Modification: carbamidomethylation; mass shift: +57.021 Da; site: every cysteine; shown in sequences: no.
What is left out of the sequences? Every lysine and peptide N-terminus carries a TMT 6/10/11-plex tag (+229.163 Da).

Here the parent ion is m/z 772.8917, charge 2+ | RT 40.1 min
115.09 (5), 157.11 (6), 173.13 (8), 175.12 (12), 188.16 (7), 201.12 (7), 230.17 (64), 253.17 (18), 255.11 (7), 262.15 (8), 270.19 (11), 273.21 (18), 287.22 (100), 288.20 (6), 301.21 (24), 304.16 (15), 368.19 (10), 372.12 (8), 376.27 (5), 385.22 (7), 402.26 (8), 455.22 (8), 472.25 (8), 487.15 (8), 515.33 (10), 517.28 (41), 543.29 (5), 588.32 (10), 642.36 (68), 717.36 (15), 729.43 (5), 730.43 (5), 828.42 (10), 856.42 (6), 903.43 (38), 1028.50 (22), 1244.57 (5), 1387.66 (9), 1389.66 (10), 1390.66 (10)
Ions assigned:
175.12 → y1
385.22 → y3
472.25 → y4
543.29 → y5
642.36 → y6
828.42 → y8
1028.50 → y10
1244.57 → y12
301.21 → b1
402.26 → b2
517.28 → b3
588.32 → b4
717.36 → b5
903.43 → b7
157.11 → y1-18
255.11 → y2-17
368.19 → y3-17
455.22 → y4-17
273.21 → a1
173.13 → SL-28 internal
201.12 → SL internal
230.17 → cleaved tag
Best candidate: ATDAEADVASLN[Ammonia-loss]R (medium, 75%); else something else (very low, 25%)

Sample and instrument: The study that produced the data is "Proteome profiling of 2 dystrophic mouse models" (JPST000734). Origin (species): Mus musculus. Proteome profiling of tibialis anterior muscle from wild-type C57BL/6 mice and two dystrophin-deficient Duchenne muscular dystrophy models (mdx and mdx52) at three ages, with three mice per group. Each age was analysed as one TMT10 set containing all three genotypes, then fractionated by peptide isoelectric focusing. Sample details: strain: C57BL/6 background; material: tibialis anterior muscle; health: mixed: healthy and Duchenne muscular dystrophy models; time: 80 weeks of age; multiplexed genotypes: wild type, mdx, mdx52 (3 mice each); fraction: IEF fraction 09. The protein sample was treated with trypsin for digestion. Data were collected with HCD fragmentation on Q Exactive.